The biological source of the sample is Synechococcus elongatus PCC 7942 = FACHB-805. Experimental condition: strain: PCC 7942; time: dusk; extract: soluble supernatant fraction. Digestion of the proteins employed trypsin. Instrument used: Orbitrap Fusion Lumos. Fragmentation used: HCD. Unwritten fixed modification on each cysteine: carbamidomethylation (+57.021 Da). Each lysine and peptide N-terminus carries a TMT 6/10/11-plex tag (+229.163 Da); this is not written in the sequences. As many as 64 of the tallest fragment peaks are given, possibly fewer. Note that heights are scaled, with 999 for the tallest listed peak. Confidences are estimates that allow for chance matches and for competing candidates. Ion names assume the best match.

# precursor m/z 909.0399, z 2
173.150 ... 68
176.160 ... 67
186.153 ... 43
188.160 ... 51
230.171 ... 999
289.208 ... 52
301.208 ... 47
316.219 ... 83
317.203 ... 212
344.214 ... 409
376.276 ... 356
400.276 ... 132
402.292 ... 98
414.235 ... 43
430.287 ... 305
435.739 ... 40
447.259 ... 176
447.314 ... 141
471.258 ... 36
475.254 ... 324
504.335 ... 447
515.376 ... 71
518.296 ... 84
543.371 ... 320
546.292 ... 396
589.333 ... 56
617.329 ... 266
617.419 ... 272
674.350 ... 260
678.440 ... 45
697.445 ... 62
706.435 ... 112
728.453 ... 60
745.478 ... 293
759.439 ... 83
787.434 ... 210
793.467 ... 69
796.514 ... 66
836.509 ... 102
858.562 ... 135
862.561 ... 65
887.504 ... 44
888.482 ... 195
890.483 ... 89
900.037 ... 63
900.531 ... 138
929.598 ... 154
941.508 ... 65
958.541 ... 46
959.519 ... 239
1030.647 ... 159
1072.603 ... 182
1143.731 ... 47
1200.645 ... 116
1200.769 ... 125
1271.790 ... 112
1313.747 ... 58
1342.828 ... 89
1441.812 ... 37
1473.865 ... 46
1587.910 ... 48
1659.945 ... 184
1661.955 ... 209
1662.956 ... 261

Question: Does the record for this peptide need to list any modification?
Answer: Nope.

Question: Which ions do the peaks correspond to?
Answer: 376.276 = y(1)+, 447.314 = y(2)+, 504.335 = y(3)+, 617.419 = y(4)+, 745.478 = y(5)+, 858.562 = y(6)+, 929.598 = y(7)+, 1030.647 = y(8)+, 1143.731 = y(9)+, 1271.790 = y(11)+, 1342.828 = y(12)+, 1473.865 = y(13)+, 344.214 = b(1)+, 475.254 = b(2)+, 546.292 = b(3)+, 617.329 = b(4)+, 674.350 = b(5)+, 787.434 = b(6)+, 888.482 = b(7)+, 959.519 = b(8)+, 1072.603 = b(9)+, 1313.747 = b(11)+, 1441.812 = b(13)+, 430.287 = y(2)-NH3+, 728.453 = y(5)-NH3+, 941.508 = b(8)-H2O+, 316.219 = a(1)+, 447.259 = a(2)+, 518.296 = a(3)+, 589.333 = a(4)+, 759.439 = a(6)+, 900.037 = prec-H2O++, 900.531 = prec-NH3++, 414.235 = TAIQ internal, 230.171 = whole tag

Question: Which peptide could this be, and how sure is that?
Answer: NMAAGLTAIQLGAK
Confidence: 99%
Could also be: none

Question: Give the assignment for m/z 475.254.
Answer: m/z 475.254 = b(2)+; the first 2 residues (NM), charge 1+.

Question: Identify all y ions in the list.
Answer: y1, y2, y3, y4, y5, y6, y7, y8, y9, y11, y12 and y13.

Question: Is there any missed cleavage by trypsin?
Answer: None present.

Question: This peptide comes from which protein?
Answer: 3-oxoacyl-[acyl-carrier-protein] synthase 2 (Synpcc7942_0537, Q31QV0), residues 144 to 157.